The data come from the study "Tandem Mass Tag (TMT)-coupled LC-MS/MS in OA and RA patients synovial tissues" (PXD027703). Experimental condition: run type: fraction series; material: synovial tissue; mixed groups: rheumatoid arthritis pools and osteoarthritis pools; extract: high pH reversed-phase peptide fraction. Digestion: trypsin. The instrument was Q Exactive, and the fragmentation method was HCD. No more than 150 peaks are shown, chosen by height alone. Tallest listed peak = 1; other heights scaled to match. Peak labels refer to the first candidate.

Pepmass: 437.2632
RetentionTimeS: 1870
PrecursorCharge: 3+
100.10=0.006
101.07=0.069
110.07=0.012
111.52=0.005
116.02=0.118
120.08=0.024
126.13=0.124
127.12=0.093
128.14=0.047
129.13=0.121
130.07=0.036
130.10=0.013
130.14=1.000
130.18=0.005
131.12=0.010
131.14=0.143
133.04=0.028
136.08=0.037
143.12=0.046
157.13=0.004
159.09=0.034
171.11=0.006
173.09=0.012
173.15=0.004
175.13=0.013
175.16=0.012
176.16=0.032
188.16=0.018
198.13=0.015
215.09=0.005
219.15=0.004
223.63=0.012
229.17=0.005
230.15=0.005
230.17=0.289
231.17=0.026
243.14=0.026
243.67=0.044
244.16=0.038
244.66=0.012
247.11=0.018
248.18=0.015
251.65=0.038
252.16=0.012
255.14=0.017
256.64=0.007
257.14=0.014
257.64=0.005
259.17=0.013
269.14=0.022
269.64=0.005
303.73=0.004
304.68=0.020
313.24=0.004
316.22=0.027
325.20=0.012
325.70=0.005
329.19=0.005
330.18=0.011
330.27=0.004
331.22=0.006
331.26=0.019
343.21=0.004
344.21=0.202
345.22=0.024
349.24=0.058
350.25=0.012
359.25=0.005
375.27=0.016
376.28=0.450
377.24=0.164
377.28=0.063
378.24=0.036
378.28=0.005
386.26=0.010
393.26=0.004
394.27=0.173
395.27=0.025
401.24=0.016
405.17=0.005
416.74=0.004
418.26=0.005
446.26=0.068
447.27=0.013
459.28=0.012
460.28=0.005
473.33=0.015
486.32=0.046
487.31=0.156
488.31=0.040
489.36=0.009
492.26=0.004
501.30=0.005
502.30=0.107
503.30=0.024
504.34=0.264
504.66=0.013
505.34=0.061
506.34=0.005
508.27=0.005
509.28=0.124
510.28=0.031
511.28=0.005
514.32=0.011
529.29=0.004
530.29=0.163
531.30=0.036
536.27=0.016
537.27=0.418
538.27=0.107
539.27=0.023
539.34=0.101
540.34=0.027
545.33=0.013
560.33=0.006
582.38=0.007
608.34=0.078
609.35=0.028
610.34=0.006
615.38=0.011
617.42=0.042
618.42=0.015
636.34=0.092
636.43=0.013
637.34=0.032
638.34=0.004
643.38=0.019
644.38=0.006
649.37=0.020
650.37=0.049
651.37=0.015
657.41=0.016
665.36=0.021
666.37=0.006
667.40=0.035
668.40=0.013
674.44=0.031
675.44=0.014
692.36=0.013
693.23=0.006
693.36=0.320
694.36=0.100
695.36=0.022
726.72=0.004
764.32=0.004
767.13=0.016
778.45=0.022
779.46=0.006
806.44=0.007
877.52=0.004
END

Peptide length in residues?
7 residues in total.

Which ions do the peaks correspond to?
  376.28 y1
  504.34 y2
  617.42 y3
  674.44 y4
  377.24 b1
  537.27 b2
  636.34 b3
  693.36 b4
  806.44 b5
  359.25 y1-NH3
  486.32 y2-H2O
  487.31 y2-NH3
  244.16 y2-NH3²⁺
  657.41 y4-NH3
  349.24 a1
  509.28 a2
  608.34 a3
  665.36 a4
  778.45 a5
  143.12 int(GL-CO)
  171.11 int(GL)
  101.07 immonium Q
  120.08 immonium F
  133.04 immonium C(cam)
  230.17 tag ion
  126.13 reporter
  127.12 reporter
  128.14 reporter
  129.13 reporter
  130.14 reporter
  131.14 reporter
  231.17 tag ion isotope
  244.66 y2-NH3²⁺ isotope
  350.25 a1 isotope
  377.28 y1 isotope
  378.24 b1 isotope
  378.28 y1 2nd isotope
  488.31 y2-NH3 isotope
  505.34 y2 isotope
  510.28 a2 isotope
  511.28 a2 2nd isotope
  538.27 b2 isotope
  609.35 a3 isotope
  610.34 a3 2nd isotope
  618.42 y3 isotope
  637.34 b3 isotope
  638.34 b3 2nd isotope
  666.37 a4 isotope
  675.44 y4 isotope
  694.36 b4 isotope
  779.46 a5 isotope

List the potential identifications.
- [+229.1629]-FC[+57.0215]VGLQK[+229.1629] | 99%

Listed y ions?
y1, y2, y3 and y4.